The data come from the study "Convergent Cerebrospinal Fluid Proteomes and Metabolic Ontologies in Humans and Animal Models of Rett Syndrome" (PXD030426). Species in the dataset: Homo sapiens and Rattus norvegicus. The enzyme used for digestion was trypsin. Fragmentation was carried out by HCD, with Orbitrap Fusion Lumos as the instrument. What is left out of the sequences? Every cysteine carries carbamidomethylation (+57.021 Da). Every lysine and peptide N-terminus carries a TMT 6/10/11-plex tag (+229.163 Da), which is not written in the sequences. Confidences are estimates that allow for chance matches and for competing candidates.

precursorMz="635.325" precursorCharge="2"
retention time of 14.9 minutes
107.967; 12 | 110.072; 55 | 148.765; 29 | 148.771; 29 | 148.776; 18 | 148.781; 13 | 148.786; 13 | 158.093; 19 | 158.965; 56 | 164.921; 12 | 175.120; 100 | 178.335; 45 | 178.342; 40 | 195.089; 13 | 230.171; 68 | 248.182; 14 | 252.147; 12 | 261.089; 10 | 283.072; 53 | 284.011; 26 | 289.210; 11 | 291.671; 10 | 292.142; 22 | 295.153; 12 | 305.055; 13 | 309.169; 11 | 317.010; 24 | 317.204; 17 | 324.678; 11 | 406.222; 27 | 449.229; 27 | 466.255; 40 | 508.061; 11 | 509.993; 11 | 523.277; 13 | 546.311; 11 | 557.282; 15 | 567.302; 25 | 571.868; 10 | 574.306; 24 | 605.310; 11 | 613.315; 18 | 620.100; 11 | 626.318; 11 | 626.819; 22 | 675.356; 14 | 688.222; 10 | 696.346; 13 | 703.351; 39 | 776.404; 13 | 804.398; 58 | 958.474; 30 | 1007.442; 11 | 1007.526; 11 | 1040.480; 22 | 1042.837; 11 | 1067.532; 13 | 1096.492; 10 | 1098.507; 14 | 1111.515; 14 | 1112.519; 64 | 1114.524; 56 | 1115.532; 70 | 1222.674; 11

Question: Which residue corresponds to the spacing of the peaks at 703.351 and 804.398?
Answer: Spacing 101.047 -> threonine (T), residue mass 101.048.

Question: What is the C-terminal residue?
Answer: That is arginine (R).

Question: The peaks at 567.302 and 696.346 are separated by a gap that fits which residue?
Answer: The spacing of 129.044 matches glutamate (E), whose residue mass is 129.043.

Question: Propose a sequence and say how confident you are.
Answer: SQEETPGHR
P(correct): 99%
Could also be: none

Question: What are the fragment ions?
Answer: {"y1": 175.12, "whole tag": 230.17, "b5": 804.40, "immonium H": 110.07, "y4": 466.26, "b4": 703.35, "b7": 958.47, "y4-NH3": 449.23, "y5": 567.30, "b3": 574.31, "PGH internal": 292.14, "precursor-NH3++": 626.82, "y1-NH3": 158.09, "b1": 317.20, "b3-NH3": 557.28, "a4": 675.36, "a5": 776.40, "y6": 696.35, "y2-NH3": 295.15, "a3": 546.31, "a1": 289.21, "precursor-H2O++": 626.32}

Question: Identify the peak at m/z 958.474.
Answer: mz=958.474; ion=b7; description=the first 7 residues (SQEETPG), charge 1+

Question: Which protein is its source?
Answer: Neurosecretory protein VGF (VGF, O15240, Homo sapiens), residues 420 to 428.

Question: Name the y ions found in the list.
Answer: y1, y4, y5 and y6.